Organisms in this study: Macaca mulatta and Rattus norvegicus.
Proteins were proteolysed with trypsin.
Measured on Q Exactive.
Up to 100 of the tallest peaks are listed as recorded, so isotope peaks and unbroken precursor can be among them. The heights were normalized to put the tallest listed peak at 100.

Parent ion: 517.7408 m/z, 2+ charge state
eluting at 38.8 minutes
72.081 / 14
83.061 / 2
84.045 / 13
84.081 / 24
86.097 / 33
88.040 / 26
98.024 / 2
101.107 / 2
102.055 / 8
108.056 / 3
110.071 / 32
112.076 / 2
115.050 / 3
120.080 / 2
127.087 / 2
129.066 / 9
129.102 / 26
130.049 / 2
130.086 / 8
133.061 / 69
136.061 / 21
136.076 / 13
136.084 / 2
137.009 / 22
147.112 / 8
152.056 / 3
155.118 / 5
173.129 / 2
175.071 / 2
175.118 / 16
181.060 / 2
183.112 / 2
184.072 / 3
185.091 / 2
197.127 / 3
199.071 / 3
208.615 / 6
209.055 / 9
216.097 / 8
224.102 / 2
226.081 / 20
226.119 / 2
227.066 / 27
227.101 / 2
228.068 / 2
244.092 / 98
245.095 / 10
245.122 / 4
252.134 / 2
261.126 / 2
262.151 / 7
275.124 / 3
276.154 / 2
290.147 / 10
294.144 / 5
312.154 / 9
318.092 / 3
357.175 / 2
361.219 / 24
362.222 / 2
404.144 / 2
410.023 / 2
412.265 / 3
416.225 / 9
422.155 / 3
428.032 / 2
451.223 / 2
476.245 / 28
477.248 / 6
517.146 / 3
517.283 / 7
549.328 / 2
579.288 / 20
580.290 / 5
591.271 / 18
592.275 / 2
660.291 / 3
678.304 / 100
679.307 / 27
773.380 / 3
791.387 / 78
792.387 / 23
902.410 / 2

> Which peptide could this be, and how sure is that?
1) DQLSDDVSR - 99%

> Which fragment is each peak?
72.081 V immonium, 84.045 Q-NH3 immonium, 86.097 L/I immonium, 88.040 a1, 175.118 y1, 216.097 a2, 226.081 b2-H2O, 227.066 b2-NH3, 228.068 b2-NH3 M+1, 244.092 b2, 245.095 b2 M+1, 245.122 y2-NH3, 262.151 y2, 318.092 internal-SDD, 357.175 b3, 361.219 y3, 362.222 y3 M+1, 451.223 y8-H2O(2+), 476.245 y4, 477.248 y4 M+1, 591.271 y5, 592.275 y5 M+1, 660.291 y6-H2O, 678.304 y6, 679.307 y6 M+1, 773.380 y7-H2O, 791.387 y7, 792.387 y7 M+1

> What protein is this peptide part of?
Secretogranin-2 (EGK_04847, G7N918, Macaca mulatta), residues 301 to 309.